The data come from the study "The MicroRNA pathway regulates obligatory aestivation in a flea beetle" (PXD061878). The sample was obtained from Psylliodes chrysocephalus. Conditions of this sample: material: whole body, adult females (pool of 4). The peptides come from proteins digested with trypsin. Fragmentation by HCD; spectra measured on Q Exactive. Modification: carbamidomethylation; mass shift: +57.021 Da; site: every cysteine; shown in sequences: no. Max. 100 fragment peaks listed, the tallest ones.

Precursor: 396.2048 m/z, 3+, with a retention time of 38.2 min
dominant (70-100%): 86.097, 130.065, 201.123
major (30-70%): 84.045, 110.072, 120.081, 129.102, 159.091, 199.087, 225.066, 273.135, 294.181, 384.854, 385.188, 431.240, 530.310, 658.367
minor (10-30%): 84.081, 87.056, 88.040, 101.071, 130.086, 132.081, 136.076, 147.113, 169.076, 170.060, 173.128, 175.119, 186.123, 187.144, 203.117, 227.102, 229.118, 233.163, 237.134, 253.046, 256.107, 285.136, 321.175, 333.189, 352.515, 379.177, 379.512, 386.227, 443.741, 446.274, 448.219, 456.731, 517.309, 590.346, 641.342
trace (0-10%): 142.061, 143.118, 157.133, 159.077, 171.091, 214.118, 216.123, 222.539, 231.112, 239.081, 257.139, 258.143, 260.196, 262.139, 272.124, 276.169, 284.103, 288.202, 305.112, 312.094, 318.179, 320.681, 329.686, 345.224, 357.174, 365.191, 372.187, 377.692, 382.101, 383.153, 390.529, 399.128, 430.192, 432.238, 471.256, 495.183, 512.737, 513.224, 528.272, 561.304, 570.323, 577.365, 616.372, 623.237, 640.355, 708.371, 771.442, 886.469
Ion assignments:
imm Q-NH3 84.045
imm K-NH3 84.081
imm L/I 86.097
a1 87.056
imm D 88.040
imm Q 101.071
imm H 110.072
imm F 120.081
y1-H2O 129.102
y1-NH3 130.086
y1 147.113
imm W 159.091
y3++ 216.123
a2 273.135
y2-H2O 276.169
b2-NH3 284.103
y2 294.181
y5-NH3++ 321.175
y5++ 329.686
internal DIQ 357.174
internal QVH 365.191
y6++ 386.227
precursor-NH3+++ 390.529
b3-NH3 399.128
y3 431.240
y7++ 443.741
y8-NH3++ 528.272
y4 530.310
y5-NH3 641.342
y5 658.367
y6 771.442
y7 886.469
Matches:
  NWDIQVHFK [99%]
Mods: none
Molecular formula: C56H79N15O14
Matched intensity: 43%
Bond coverage: 7 of 8
Species: Psylliodes chrysocephalus
Neutral mass: 1185.593 Da
Order not fixed by the main ion series: N1-W2
Probable co-eluting peptide: NVTGVVVAIGTR [z=3] - y1 175.119, b2 214.118, y3 333.189, b4 372.187, y4 446.274, b5 471.256, y5 517.309, b6 570.323, y6 616.372